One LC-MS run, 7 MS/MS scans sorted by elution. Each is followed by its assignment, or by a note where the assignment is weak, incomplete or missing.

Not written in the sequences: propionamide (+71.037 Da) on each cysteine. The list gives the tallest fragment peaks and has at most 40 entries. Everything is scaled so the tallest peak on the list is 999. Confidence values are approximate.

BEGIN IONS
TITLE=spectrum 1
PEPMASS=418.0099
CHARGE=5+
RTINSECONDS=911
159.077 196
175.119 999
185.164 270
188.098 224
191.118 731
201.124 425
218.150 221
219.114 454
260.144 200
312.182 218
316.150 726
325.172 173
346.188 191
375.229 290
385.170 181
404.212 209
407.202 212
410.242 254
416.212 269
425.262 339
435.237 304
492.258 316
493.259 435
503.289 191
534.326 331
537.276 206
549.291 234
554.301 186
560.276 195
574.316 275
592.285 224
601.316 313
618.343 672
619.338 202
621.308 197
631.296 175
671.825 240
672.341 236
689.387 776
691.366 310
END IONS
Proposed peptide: HQHLDLSSSDKFHELHR
Certainty: 99%
Next best: n/a
Ion assignments:
175.119 → y1
312.182 → y2
316.150 → b5²⁺
346.188 → y5²⁺
385.170 → b3-H2O
407.202 → b7-H2O²⁺
416.212 → b7²⁺
425.262 → y3
537.276 → y4-NH3
554.301 → y4
592.285 → b15³⁺
631.296 → b5
671.825 → y11²⁺
691.366 → y5

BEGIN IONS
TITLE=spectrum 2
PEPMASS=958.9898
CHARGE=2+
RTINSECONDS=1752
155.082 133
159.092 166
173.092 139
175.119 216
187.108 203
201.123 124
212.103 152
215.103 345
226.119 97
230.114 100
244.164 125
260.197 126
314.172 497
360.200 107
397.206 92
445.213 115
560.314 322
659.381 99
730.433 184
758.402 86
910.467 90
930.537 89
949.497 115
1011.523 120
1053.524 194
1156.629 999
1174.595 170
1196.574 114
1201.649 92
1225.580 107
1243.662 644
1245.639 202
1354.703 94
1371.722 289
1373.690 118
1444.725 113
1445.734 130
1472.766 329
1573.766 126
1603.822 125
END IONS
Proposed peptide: TKLEAQAYTAYLSGMLR selected as M+1
Certainty: 30%
Next best: n/a
Ion assignments:
175.119 → y1
949.497 → prec-H2O²⁺
1011.523 → y9
1174.595 → y10
1245.639 → y11
1373.690 → y12
1444.725 → y13
1445.734 → y13 M+1
1573.766 → y14

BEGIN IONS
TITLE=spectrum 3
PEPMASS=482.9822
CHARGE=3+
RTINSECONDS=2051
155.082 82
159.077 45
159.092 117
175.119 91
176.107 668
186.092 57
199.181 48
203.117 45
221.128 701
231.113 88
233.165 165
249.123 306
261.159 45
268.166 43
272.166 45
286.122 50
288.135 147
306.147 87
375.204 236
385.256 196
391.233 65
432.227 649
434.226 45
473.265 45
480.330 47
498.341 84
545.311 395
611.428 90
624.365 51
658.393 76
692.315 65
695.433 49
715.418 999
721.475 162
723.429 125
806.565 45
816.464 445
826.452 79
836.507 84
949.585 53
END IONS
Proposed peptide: AWRPLVLLIPLR
Certainty: 90%
Next best: n/a
Ion assignments:
159.092 → imm. W
175.119 → y1
385.256 → y3
480.330 → y4-H2O
498.341 → y4
611.428 → y5
624.365 → b5
695.433 → a6
723.429 → b6
806.565 → y7-NH3
836.507 → b7
949.585 → b8

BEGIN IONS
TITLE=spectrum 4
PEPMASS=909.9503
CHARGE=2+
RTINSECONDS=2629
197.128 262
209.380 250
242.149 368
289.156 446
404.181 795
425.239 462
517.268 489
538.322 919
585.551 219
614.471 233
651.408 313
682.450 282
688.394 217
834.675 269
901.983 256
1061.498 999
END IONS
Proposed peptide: [Formyl]-IFDLQLPNFNPSEEK
Certainty: 40%
Next best: n/a
Ion assignments:
242.149 → int(LQ)
289.156 → b2
404.181 → b3
517.268 → b4
1061.498 → y9

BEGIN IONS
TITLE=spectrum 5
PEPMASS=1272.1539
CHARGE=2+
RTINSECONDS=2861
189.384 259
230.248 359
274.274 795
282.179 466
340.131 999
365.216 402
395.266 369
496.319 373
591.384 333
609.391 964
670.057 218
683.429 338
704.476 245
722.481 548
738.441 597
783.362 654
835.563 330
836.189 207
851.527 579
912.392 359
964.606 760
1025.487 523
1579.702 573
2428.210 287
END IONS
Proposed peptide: LLPAITLLEPVEGEAAEELSQCF
Certainty: 90%
Next best: n/a
Ion assignments:
282.179 → int(LPA)
340.131 → y2
395.266 → b4
591.384 → b6-H2O
609.391 → b6
704.476 → b7-H2O
722.481 → b7
835.563 → b8
964.606 → b9
1579.702 → y14

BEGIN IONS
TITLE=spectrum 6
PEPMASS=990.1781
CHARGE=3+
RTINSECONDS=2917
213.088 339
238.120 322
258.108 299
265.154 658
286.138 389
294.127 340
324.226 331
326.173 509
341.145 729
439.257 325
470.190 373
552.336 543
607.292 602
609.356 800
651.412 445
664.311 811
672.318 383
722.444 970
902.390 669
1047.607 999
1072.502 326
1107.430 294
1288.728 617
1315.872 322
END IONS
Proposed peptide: LPIIDVAPLDIGAPDQEFGLDIGPACFV selected as M+2
Certainty: 85%
Next best: n/a
Ion assignments:
213.088 → int(PD)
258.108 → int(QE)
265.154 → y2
286.138 → int(DVA)
324.226 → b3
326.173 → int(PLD)
341.145 → int(PDQ)
439.257 → int(PIID)
470.190 → int(PDQE)
552.336 → b5
607.292 → y5
609.356 → int(PIIDVA)
651.412 → b6
664.311 → y6
722.444 → b7
1047.607 → b10
1288.728 → b13

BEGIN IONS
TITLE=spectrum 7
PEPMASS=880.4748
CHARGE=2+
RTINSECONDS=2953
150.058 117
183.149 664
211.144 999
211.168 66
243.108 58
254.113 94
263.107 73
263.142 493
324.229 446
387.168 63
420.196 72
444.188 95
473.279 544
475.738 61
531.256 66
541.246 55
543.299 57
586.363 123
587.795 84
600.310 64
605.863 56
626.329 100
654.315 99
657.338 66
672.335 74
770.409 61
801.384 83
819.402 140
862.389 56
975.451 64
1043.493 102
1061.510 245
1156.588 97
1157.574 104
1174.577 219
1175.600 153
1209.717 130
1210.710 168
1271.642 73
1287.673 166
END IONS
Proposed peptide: EFGAGPLFNQILPLLM
Certainty: 90%
Next best: n/a
Ion assignments:
150.058 → y1
183.149 → int(PL-CO)
211.144 → int(PL)
243.108 → int(NQ)
263.142 → y2
324.229 → int(ILP)
387.168 → b4-H2O
444.188 → b5-H2O
473.279 → y4
541.246 → b6-H2O
586.363 → y5
600.310 → int(PLFNQ)
672.335 → b7
819.402 → b8
1043.493 → b10-H2O
1061.510 → b10
1156.588 → b11-H2O
1287.673 → b12

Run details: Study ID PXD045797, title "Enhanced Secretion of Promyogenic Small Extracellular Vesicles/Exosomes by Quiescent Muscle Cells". Taxon: Mus musculus. The study asks how small extracellular vesicles (exosomes) secreted by C2C12 muscle cells differ between cell states: proliferating myoblasts, quiescent (G0) myoblasts and differentiated myotubes. Exosomes were purified by ultracentrifugation and profiled by LC-MS/MS proteomics. Sample conditions: strain: C2C12A2 myoblast subclone; material: small extracellular vesicles (exosomes) from culture supernatant; extract: ultracentrifugation exosome pellet, SDS-PAGE in-gel trypsin digest. Digestion of the proteins employed trypsin. Recorded with HCD fragmentation (instrument: Orbitrap Exploris 240).